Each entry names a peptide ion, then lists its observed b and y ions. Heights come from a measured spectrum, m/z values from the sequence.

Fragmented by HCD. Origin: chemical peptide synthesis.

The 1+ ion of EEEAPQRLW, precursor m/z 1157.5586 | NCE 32
388.135  5.0 <b3> / 459.172  5.0 <b4> / 474.282  6.0 <y3> / 699.394  20.0 <y5> / 770.431  100.0 <y6> / 840.385  41.0 <b7> /
899.473  45.0 <y7> / 953.469  25.0 <b8> / 1028.516  33.0 <y8>

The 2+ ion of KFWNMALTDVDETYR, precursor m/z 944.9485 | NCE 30
175.119  34.8 <y1> / 276.171  30.4 <b2> / 439.230  17.4 <y3> / 462.250  39.1 <b3> / 568.273  52.2 <y4> / 576.293  8.7 <b4> /
683.299  17.4 <y5> / 707.333  39.1 <b5> / 778.370  26.1 <b6> / 782.368  47.8 <y6> / 891.455  26.1 <b7> / 897.395  43.5 <y7> /
998.443  91.3 <y8> / 1107.529  8.7 <b9> / 1111.527  100.0 <y9> / 1182.564  100.0 <y10> / 1313.604  34.8 <y11> / 1321.625  13.0 <b11> /
1427.647  39.1 <y12> / 1613.726  8.7 <y13>

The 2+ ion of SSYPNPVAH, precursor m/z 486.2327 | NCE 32
156.077  36.0 <y1> / 175.071  13.0 <b2> / 227.114  26.0 <y2> / 269.143  2.0 <y5^2> / 317.669  56.0 <y6^2> / 326.182  3.0 <y3> /
338.135  1.0 <b3> / 399.201  15.0 <y7^2> / 423.235  94.0 <y4> / 537.278  22.0 <y5> / 634.331  100.0 <y6> / 797.394  10.0 <y7>

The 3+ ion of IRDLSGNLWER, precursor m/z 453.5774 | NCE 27
175.119  16.0 <y1> / 193.113  1.0 <b3^2> / 245.624  4.0 <y3^2> / 293.171  4.0 <b5^2> / 302.166  7.0 <y4^2> / 304.162  59.0 <y2> /
321.682  2.0 <b6^2> / 378.704  4.0 <b7^2> / 385.219  10.0 <b3> / 435.246  6.0 <b8^2> / 490.241  100.0 <y3> / 498.303  16.0 <b4> /
528.285  1.0 <b9^2> / 585.336  13.0 <b5> / 603.325  23.0 <y4> / 642.357  21.0 <b6> / 717.368  5.0 <y5> / 756.400  63.0 <b7> /
774.389  4.0 <y6> / 869.484  8.0 <b8>

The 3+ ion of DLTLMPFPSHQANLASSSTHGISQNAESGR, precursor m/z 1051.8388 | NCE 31
175.119  4.0 <y1> / 229.118  24.0 <b2> / 232.140  4.0 <y2> / 319.172  14.0 <y3> / 330.166  84.0 <b3> / 443.250  36.0 <b4> /
448.215  4.0 <y4> / 519.252  6.0 <y5> / 574.291  10.0 <b5> / 578.279  18.0 <y11^2> / 628.803  2.0 <y12^2> / 633.295  6.0 <y6> /
671.343  2.0 <b6> / 672.319  2.0 <y13^2> / 715.835  4.0 <y14^2> / 759.351  6.0 <y15^2> / 761.354  4.0 <y7> / 794.869  4.0 <y16^2> /
848.386  32.0 <y8> / 851.411  2.0 <y17^2> / 908.433  4.0 <y18^2> / 943.951  8.0 <y19^2> / 961.470  10.0 <y9> / 999.983  6.0 <b19^2> /
1007.980  6.0 <y20^2> / 1018.491  44.0 <y10> / 1076.510  12.0 <y21^2> / 1120.026  4.0 <y22^2> / 1153.565  2.0 <b22^2> / 1155.550  14.0 <y11> /
1168.552  72.0 <y23^2> / 1242.087  16.0 <y24^2> / 1256.598  6.0 <y12> / 1261.111  4.0 <b24^2> / 1290.613  100.0 <y25^2> / 1343.630  8.0 <y13> /
1356.133  16.0 <y26^2> / 1412.675  4.0 <y27^2> / 1430.662  6.0 <y14> / 1517.694  10.0 <y15> / 1519.741  2.0 <y29^2> / 1588.731  10.0 <y16> /
1701.815  4.0 <y17> / 1815.858  4.0 <y18> / 1886.895  4.0 <y19>

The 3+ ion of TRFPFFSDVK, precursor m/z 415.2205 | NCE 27
147.113  10.0 <y1> / 203.116  6.0 <b3^2> / 246.181  32.0 <y2> / 251.642  7.0 <b4^2> / 258.156  13.0 <b2> / 298.158  4.0 <y5^2> /
325.176  2.0 <b5^2> / 361.208  6.0 <y3> / 405.224  100.0 <b3> / 448.240  33.0 <y4> / 502.277  2.0 <b4> / 595.309  52.0 <y5> /
649.346  39.0 <b5> / 742.377  7.0 <y6> / 796.414  2.0 <b6>